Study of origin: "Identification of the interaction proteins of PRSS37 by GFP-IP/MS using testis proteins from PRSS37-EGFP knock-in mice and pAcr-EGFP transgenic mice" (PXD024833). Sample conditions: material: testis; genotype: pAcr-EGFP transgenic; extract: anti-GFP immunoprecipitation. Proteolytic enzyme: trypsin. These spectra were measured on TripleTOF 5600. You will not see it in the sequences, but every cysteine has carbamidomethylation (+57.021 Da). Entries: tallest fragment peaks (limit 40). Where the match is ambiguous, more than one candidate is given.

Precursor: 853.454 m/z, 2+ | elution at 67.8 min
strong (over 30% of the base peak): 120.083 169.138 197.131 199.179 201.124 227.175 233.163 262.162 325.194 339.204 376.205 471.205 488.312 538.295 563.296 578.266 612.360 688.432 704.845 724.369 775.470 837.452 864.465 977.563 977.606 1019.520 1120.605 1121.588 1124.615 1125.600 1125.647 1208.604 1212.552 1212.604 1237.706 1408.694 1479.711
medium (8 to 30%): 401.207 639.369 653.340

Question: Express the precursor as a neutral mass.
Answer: With 1.00728 as the proton mass, (m/z − 1.00728) × 2 = 1704.893 Da.

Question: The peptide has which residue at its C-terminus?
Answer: Lysine [K].

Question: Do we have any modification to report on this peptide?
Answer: No, none to report.

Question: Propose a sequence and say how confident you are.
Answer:
* LLAPVNCTIADFLMK | very strong

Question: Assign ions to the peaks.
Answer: 538.295: y4, 653.340: y5, 724.369: y6, 837.452: y7, 1212.552: y10, 1408.694: y12, 704.845: y12++, 1479.711: y13, 227.175: b2, 199.179: a2, 120.083: imm F

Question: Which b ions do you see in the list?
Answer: b2.